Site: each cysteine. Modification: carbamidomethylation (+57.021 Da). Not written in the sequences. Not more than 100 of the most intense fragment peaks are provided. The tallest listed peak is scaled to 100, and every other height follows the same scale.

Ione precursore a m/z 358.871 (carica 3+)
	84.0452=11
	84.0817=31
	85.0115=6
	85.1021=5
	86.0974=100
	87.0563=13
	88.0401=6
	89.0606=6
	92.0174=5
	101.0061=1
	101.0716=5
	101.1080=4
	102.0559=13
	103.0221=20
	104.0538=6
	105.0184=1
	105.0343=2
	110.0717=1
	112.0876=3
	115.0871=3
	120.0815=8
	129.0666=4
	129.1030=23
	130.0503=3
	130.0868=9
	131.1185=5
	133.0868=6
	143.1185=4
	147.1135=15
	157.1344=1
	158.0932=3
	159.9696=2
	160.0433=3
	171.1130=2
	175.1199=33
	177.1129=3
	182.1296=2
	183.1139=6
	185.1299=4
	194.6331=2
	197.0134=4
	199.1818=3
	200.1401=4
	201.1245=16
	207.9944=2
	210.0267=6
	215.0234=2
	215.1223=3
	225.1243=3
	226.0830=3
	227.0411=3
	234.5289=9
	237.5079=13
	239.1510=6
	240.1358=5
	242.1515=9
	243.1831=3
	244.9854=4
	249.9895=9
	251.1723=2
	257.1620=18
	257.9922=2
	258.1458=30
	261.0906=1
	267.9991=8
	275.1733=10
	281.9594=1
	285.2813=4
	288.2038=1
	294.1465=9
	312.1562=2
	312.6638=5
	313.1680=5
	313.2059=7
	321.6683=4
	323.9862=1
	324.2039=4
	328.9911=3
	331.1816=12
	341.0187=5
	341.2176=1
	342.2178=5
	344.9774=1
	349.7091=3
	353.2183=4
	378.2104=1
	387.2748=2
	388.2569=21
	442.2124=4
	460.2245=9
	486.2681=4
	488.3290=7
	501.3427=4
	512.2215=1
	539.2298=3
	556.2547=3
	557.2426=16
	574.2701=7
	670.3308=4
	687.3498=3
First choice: KAMENLLQK
Match confidence: 99%
Alternative assignments: n/a
Modified residues: none
Formula: C46H83N13O14S
Theoretical neutral mass: 1073.5903 Da
Intensity explained: 54%
Backbone bonds with an ion: 7 of 8
Observed mass: 1073.591 Da
Order taken from the database: K1-A2
Ion assignments:
86.10  imm. L/I
84.08  imm. K-NH3
258.15  y2-NH3
129.10  y1-H2O
388.26  y3
257.16  y2-H2O
557.24  b5-NH3
147.11  y1
102.06  imm. E
87.06  imm. N
331.18  b3
84.05  imm. E-H2O
275.17  y2
130.09  y1-NH3
460.22  b4
574.27  b5
183.11  b2-NH3
104.05  imm. M
313.17  b3-H2O
101.07  imm. Q
501.34  y4
670.33  b6-NH3
200.14  b2
101.11  a1
442.21  b4-H2O
556.25  b5-H2O
687.35  b6
194.63  y3 2+
182.13  b2-H2O
251.17  y4 2+
341.22  int. NLL

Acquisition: enzyme=trypsin. The instrument was Q Exactive.